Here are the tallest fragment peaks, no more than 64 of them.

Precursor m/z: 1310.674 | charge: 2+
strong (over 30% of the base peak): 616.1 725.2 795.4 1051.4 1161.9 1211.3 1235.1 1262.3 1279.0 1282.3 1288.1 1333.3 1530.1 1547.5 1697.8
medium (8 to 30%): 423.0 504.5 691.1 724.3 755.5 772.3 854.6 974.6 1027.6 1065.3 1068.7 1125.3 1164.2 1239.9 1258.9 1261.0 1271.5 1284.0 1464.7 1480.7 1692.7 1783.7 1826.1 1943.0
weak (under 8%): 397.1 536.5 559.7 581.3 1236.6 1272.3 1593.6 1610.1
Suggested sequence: AQGLDVGSSLVEADKLELATSLM[Oxidation]EK
Confidence: very likely, 90%
Modifications: oxidation on M23
Elemental formula: C111H190N28O42S
Theoretical neutral mass: 2619.3313 Da
Intensity explained: 34%
Bond coverage: 10 of 24
Order not shown by the fragments: A1-Q2, G3-D5, V6-L10, A13-D14, K15-L18, T20-S21, M23-K25
Peak assignments: {"y3": 423.0, "y4": 536.5, "y6": 724.3, "y7": 795.4, "y11": 1279.0, "y13": 1464.7, "y14": 1593.6, "y15": 1692.7, "y20²⁺": 1068.7, "y23²⁺": 1211.3, "b11": 1027.6, "b18": 1826.1, "b23-H2O²⁺": 1164.2}

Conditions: This sample is of Ceratopteris richardii origin. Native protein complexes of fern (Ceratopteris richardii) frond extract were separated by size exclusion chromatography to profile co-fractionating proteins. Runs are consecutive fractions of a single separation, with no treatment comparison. Recorded for this sample: run type: fraction series; material: frond extract; extract: native extract, size exclusion chromatography. Enzyme: trypsin. Spectrometer: Orbitrap Fusion. Expect fragment mass errors of up to 0.5 m/z.